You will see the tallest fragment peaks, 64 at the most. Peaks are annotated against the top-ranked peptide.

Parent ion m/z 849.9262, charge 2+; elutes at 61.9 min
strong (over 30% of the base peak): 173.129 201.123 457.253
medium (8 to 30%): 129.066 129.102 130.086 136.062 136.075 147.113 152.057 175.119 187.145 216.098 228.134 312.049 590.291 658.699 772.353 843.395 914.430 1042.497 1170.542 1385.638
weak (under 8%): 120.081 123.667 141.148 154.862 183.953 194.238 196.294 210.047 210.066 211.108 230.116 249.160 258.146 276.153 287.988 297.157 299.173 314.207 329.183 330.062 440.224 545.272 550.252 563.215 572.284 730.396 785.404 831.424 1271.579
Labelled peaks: y1 +R at 175.12, y4 +PAN at 457.25, y5 +D at 572.28, y7 +EA at 772.35, y8 +A at 843.40, y9 +A at 914.43, y10 +Q at 1042.50, y11 +Q at 1170.54, y12 +T at 1271.58, y13 +N at 1385.64, b2 +TV at 201.12, b3 +L at 314.21, b7 at 785.40, y4-NH3 at 440.22, a2 at 173.13, internal-NT at 216.10, internal-LN at 228.13, internal-LNT at 329.18
Interpretation: TVLNTQQAAEADPANR (99%)
Mods: none
Explained intensity: 51%
Backbone bonds with an ion: 11 of 15
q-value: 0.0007
From protein: Mitoferrin (mfn-1, Q23125)
Protein positions: 231-246
Taxon: Caenorhabditis elegans
Observed mass: 1697.838 Da

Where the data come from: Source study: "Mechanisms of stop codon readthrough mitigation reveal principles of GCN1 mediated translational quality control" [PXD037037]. Species in the dataset: Caenorhabditis elegans and Homo sapiens. Digestion protease: trypsin. The measurements used Q Exactive HF as the mass spectrometer and HCD for fragmentation.